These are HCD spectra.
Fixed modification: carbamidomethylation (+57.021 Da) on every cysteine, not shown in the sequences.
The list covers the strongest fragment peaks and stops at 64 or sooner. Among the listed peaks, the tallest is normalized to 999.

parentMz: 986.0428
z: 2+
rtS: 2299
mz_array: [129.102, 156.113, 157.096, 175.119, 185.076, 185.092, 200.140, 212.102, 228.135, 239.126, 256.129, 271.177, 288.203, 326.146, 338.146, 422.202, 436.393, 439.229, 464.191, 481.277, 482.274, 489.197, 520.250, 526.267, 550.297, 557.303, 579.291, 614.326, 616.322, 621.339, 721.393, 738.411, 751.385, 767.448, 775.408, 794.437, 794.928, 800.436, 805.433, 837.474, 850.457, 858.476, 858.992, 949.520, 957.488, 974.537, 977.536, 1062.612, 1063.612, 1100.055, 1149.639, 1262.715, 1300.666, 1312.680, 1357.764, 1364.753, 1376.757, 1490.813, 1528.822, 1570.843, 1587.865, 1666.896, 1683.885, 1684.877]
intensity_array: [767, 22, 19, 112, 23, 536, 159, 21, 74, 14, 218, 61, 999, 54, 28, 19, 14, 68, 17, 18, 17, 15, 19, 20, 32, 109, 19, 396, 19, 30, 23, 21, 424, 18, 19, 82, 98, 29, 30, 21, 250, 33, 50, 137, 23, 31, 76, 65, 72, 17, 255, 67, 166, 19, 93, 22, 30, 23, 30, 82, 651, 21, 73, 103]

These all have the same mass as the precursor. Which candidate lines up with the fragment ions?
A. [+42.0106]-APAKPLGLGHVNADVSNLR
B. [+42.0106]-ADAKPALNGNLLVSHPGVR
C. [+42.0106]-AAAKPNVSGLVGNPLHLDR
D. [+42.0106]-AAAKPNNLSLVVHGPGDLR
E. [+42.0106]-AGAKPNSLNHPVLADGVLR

Answer: D

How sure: 0.99
Assigned peaks: 175.119 y1 +R, 288.203 y2 +L, 557.303 y5 +PGD, 614.326 y6 +G, 751.385 y7 +H, 850.457 y8 +V, 949.520 y9 +V, 1062.612 y10 +L, 1149.639 y11 +S, 1262.715 y12 +L, 1376.757 y13 +N, 1490.813 y14 +N, 1587.865 y15 +P, 794.437 y15 2+, 858.476 y16 2+ +K, 185.092 b2 +[+42.0106]-AA, 256.129 b3 +A, 481.277 b5 +KP, 1357.764 b13, 1683.885 b17, 271.177 y2-NH3, 1570.843 y15-NH3, 157.096 a2, 228.135 a3, 977.536 p-NH3 2+, 200.140 internal AK, 212.102 internal PN, 326.146 internal PNN, 439.229 internal PNNL, 1063.612 y10 iso1, 1684.877 b17 iso1